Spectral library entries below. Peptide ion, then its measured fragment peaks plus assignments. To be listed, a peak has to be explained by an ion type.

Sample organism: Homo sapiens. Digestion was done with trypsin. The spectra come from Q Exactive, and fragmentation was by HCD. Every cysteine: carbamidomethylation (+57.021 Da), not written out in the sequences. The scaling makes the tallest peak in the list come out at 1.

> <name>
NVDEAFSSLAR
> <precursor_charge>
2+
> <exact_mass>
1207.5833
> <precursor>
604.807
|mz|Relative|assignment|
|---|---|---|
|84.045|0.074|Imm-E-H2O|
|86.097|1.000|Imm-L/I|
|87.056|0.068|a1|
|88.040|0.092|Imm-D|
|102.056|0.103|Imm-E|
|120.082|0.195|Imm-F|
|175.121|0.177|y1|
|183.114|0.035|int(SL-H2O)|
|186.126|0.520|a2|
|201.125|0.045|int(SL)|
|214.121|0.171|b2|
|329.151|0.038|b3|
|533.311|0.094|y5|
|680.383|0.167|y6|
|751.420|0.145|y7|
|880.457|0.125|y8|
|995.492|0.442|y9|
Chance of being right: 99%

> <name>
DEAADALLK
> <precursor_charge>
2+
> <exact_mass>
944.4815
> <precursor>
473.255
|mz|Relative|assignment|
|---|---|---|
|84.046|0.134|Imm-E-H2O|
|84.082|0.461|Imm-K-NH3|
|86.097|0.847|Imm-L/I|
|88.040|0.207|a1|
|102.056|0.198|Imm-E|
|129.104|0.719|y1-H2O|
|130.088|0.343|y1-NH3|
|147.114|0.647|y1|
|217.084|1.000|a2|
|245.080|0.739|b2|
|258.113|0.124|int(AAD)|
|260.200|0.231|y2|
|300.159|0.080|int(DAL)|
|316.116|0.086|b3|
|329.148|0.153|int(AADA)|
|444.320|0.140|y4|
|559.348|0.176|y5|
|630.382|0.304|y6|
|701.425|0.493|y7|
Chance of being right: 99%

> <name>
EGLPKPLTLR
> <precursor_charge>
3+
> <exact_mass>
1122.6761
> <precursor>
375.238
|mz|Relative|assignment|
|---|---|---|
|84.045|0.080|Imm-E-H2O|
|84.082|0.131|Imm-K-NH3|
|86.097|1.000|Imm-L/I|
|102.056|0.058|a1|
|158.095|0.022|y1-NH3|
|169.063|0.054|b2-H2O|
|175.121|0.146|y1|
|183.151|0.062|int(LP-CO)|
|187.074|0.029|b2|
|211.146|0.066|int(LP)|
|226.158|0.330|int(PK)|
|254.154|0.059|b5-H2O^2+|
|275.520|0.082|y7^3+|
|288.207|0.092|y2|
|300.201|0.086|y5^2+|
|355.243|0.023|y6-H2O^2+|
|355.739|0.026|y6-NH3^2+|
|364.252|0.071|y6^2+|
|389.254|0.206|y3|
|412.776|0.081|y7^2+|
|502.339|0.059|y4|
|581.386|0.050|y5-H2O|
|599.394|0.524|y5|
|604.351|0.053|b6-H2O|
|727.489|0.017|y6|
Chance of being right: 99%